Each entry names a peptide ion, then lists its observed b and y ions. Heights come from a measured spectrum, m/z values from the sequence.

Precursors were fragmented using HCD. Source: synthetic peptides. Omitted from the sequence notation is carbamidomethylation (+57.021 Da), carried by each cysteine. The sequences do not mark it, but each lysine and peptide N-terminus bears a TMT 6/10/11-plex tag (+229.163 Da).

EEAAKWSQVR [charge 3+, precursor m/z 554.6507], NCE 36
175.12 98 y1
274.19 7 y2
359.21 23 b1
402.25 5 y3
488.26 25 b2
489.28 15 y4
494.30 86 b5(2+)
516.81 8 y6(2+)
552.33 10 y7(2+)
559.29 16 b3
587.34 45 b6(2+)
587.85 58 y8(2+)
630.33 16 b4
630.85 52 b7(2+)
652.37 39 y9(2+)
675.36 20 y5
694.88 100 b8(2+)
744.42 63 b9(2+)
1032.62 3 y6
1103.65 3 y7
1174.69 1 y8
1303.73 2 y9

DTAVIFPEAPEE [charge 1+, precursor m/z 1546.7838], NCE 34
345.20 8 b1
374.16 18 y3
445.19 7 y4
446.24 10 b2
517.28 46 b3
616.35 100 b4
671.29 7 y6
729.43 90 b5
818.36 4 y7
876.50 46 b6
973.56 1 b7
1102.60 9 b8
1173.64 5 b9

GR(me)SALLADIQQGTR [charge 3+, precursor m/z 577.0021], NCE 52
175.12 51 y1
229.16 10 b2(2+)
272.67 11 b3(2+)
276.17 5 y2
287.19 12 b1
308.19 13 b4(2+)
333.19 16 y3
364.73 18 b5(2+)
421.28 22 b6(2+)
456.80 11 b7(2+)
457.31 8 b2
461.25 13 y4
514.31 100 b8(2+)
544.34 4 b3
589.31 14 y5
615.38 5 b4
702.39 30 y6
728.46 11 b5
817.42 6 y7
841.55 3 b6
888.45 11 y8
1001.54 4 y9
1027.61 19 b8

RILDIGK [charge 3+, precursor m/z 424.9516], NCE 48
193.64 100 b1(2+)
250.18 16 b2(2+)
306.72 13 b3(2+)
364.24 69 b4(2+)
376.28 19 y1
386.27 23 b1
433.30 70 y2
449.29 1 b6(2+)
499.36 5 b2
546.38 13 y3
612.44 6 b3
661.41 5 y4
727.47 13 b4
774.49 2 y5

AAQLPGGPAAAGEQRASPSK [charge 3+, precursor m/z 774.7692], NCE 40
280.68 1 y3(2+)
301.21 30 b1
372.24 37 b2
376.28 10 y1
437.77 1 y6(2+)
463.31 4 y2
500.30 100 b3
501.80 14 y7(2+)
560.36 24 y3
594.83 2 y9(2+)
613.39 43 b4
630.35 2 y10(2+)
647.39 12 y4
665.87 2 y11(2+)
701.39 1 y12(2+)
718.43 12 y5
749.91 5 y13(2+)
767.46 4 b6
778.42 5 y14(2+)
802.94 1 b15(2+)
806.93 6 y15(2+)
824.48 13 b7
838.46 1 b16(2+)
855.46 45 y16(2+)
912.00 6 y17(2+)
976.03 1 y18(2+)
1002.59 3 y7
1011.55 2 y19(2+)
1063.61 2 b10
1188.65 3 y9
1259.69 3 y10
1330.73 2 y11
1401.76 1 y12
1498.82 2 y13
1612.86 2 y15
1709.91 8 y16

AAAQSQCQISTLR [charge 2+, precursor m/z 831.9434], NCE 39
175.12 77 y1
288.20 15 y2
301.21 85 b1
372.24 100 b2
389.25 12 y3
443.28 62 b3
476.28 27 y4
571.34 62 b4
589.37 12 y5
658.37 35 b5
717.43 8 y6
786.43 62 b6
877.46 23 y7
946.46 27 b7
1005.51 15 y8
1074.52 42 b8
1092.55 50 y9
1187.60 27 b9
1220.61 23 y10
1274.64 12 b10
1291.64 50 y11
1362.68 50 y12
1488.77 15 b12

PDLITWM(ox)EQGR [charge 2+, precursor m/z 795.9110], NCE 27
175.12 11 y1
232.14 5 y2
360.20 28 y3
442.25 100 b2
489.24 4 y4
555.33 20 b3
636.28 3 y5
668.42 26 b4
769.47 15 b5
822.36 3 y6
923.40 7 y7
955.55 6 b6
1036.49 4 y8
1102.58 3 b7
1149.57 13 y9
1231.62 4 b8
1416.70 1 b10

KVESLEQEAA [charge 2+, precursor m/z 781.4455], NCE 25
161.09 1 y2
290.13 2 y3
418.19 3 y4
508.33 4 b5(2+)
572.85 14 b6(2+)
587.43 2 b1
636.88 27 b7(2+)
686.50 2 b2
701.40 100 b8(2+)
736.92 93 b9(2+)
815.54 3 b3
902.57 1 b4
1015.66 3 b5
1144.70 5 b6
1272.76 2 b7

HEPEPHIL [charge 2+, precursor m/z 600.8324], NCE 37
245.19 4 y2
361.69 23 b4(2+)
367.23 23 b1
382.24 8 y3
410.21 54 b5(2+)
478.74 58 b6(2+)
479.30 7 y4
496.27 69 b2
535.29 3 b7(2+)
593.32 5 b3
705.39 3 y6
722.37 100 b4
819.42 16 b5
956.48 5 b6

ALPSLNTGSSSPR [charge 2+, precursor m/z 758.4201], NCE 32
175.12 4 y1
272.17 6 y2
301.21 60 b1
359.20 3 y3
414.29 76 b2
446.24 2 y4
511.34 1 b3
533.27 1 y5
551.78 4 y11(2+)
590.29 4 y6
598.38 5 b4
608.32 4 y12(2+)
691.34 4 y7
711.46 6 b5
805.38 6 y8
825.50 6 b6
918.46 4 y9
926.55 2 b7
983.57 2 b8
1005.50 7 y10
1070.60 4 b9
1102.55 100 y11
1157.64 4 b10
1215.63 21 y12
1244.67 7 b11